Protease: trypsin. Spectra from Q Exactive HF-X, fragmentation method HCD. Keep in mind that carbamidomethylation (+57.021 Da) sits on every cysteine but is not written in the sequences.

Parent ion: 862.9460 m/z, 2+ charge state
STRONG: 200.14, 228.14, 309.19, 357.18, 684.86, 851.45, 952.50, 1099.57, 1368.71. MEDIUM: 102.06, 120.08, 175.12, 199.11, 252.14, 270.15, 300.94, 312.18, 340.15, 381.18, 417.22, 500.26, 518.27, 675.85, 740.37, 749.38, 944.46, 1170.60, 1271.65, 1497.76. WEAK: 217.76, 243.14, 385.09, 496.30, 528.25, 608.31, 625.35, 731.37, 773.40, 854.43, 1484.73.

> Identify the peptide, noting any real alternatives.
NIEPTAFTPEEALHR, 99%

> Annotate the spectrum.
175.12 y(1)+ | 312.18 y(2)+ | 496.30 y(4)+ | 625.35 y(5)+ | 851.45 y(7)+ | 952.50 y(8)+ | 1099.57 y(9)+ | 1170.60 y(10)+ | 1271.65 y(11)+ | 1368.71 y(12)+ | 684.86 y(12)++ | 1497.76 y(13)+ | 749.38 y(13)++ | 228.14 b(2)+ | 357.18 b(3)+ | 773.40 b(7)+ | 417.22 y(7)-H2O++ | 675.85 y(12)-H2O++ | 740.37 y(13)-H2O++ | 340.15 b(3)-NH3+ | 608.31 b(6)-H2O+ | 200.14 a(2)+ | 854.43 p-NH3++ | 199.11 internal-PT | 243.14 internal-IE | 252.14 internal-PTA-H2O | 270.15 internal-PTA | 518.27 internal-PTAFT | 102.06 imm(E) | 120.08 imm(F)